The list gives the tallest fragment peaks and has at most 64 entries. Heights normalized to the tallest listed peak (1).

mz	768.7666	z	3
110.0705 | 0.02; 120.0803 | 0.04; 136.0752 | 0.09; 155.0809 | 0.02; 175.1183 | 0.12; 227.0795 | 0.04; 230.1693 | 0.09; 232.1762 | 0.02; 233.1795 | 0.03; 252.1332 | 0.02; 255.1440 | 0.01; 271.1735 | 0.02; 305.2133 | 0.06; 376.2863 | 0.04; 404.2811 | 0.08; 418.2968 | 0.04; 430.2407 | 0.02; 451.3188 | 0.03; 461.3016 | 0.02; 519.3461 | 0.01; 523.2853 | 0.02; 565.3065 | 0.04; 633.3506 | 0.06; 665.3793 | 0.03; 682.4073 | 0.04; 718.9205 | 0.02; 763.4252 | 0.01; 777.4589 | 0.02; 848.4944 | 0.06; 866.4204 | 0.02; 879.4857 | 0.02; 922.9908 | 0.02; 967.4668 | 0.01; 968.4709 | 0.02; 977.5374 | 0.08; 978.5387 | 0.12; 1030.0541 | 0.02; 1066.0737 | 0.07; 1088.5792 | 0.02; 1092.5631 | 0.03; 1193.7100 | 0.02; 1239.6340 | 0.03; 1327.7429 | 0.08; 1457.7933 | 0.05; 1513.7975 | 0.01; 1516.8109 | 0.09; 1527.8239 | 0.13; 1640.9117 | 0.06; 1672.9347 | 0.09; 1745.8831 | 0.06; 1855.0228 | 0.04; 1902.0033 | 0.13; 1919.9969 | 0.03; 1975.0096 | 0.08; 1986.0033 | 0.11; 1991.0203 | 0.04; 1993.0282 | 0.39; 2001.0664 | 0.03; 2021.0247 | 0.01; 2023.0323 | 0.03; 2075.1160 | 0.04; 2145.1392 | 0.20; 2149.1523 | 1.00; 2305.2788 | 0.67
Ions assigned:
ion	m/z
immonium F	120.08
immonium Y	136.08
y1	175.12
y2-17	271.17
cleaved tag	305.21
a1	376.29
b1	404.28
b2	461.30
y4	565.31
b4	633.35
y6	777.46
y7	848.49
y8	977.54
y9	1092.56
y10	1239.63
b7	1327.74
b9	1527.82
b10	1640.91
Plausible peptides: {"(tmtpro)-VGGDK(tmtpro)FDEAIVNYIR": 0.99}
Theoretical neutral mass: 2303.2771 Da; Matched intensity: 22%; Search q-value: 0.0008; Neutral mass: 2303.278 Da; Residues whose order the peaks leave open: G3-D4, N12-I14

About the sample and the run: Enzyme: trypsin. The mass spectrometer was Orbitrap Exploris 480. The software merged each recognised isotope cluster into one peak at charge 1.